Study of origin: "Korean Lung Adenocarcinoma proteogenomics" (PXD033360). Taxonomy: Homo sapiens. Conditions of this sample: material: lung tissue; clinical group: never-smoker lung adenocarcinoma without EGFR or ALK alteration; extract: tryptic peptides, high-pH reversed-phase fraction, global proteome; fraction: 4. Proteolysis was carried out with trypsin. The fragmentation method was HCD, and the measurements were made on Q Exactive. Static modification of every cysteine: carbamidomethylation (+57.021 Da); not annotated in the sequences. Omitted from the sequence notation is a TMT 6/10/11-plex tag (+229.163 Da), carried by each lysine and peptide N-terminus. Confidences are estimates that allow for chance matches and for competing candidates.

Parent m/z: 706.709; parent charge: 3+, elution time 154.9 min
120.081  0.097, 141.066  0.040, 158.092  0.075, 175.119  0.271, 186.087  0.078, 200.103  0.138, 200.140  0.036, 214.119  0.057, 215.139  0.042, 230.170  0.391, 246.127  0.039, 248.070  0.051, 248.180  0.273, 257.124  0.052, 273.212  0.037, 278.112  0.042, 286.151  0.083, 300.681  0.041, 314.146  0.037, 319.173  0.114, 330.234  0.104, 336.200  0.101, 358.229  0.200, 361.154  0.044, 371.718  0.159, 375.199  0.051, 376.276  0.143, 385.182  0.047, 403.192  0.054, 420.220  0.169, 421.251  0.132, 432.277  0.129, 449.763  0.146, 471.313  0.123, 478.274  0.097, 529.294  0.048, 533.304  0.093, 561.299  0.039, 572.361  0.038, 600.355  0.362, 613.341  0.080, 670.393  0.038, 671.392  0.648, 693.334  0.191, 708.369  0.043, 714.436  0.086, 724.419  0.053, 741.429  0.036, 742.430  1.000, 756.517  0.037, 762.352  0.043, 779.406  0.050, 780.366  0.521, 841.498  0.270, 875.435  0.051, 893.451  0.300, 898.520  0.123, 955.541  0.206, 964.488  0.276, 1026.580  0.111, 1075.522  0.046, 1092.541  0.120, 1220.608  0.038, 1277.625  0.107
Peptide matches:
#1 QLEAAVGGAQALSCLTGSR 99%
Mods: only the fixed ones
Theoretical neutral mass: 2117.1102 Da
Explained intensity: 76%
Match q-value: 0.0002
Labelled peaks: 742.430 -> b5, 671.392 -> b4, 780.366 -> y7, 230.170 -> cleaved tag, 600.355 -> b3, 893.451 -> y8, 964.488 -> y9, 175.119 -> y1, 841.498 -> b6, 955.541 -> b8, 358.229 -> b1, 693.334 -> y6, 420.220 -> y4, 200.103 -> internal-AQ, 471.313 -> b2, 898.520 -> b7, 1092.541 -> y10, 319.173 -> y3, 1026.580 -> b9, 1277.625 -> y13, 330.234 -> a1, 533.304 -> y5, 714.436 -> a5, 186.087 -> internal-GGA, 158.092 -> y1-NH3, 214.119 -> internal-VGG, 403.192 -> y4-NH3, 724.419 -> b5-H2O, 257.124 -> internal-GAQ, 875.435 -> y8-H2O, 248.070 -> internal-SC, 1075.522 -> y10-NH3, 361.154 -> internal-LSC, 762.352 -> y7-H2O, 215.139 -> internal-LT, 1220.608 -> y12, 572.361 -> a3, 314.146 -> internal-GGAQ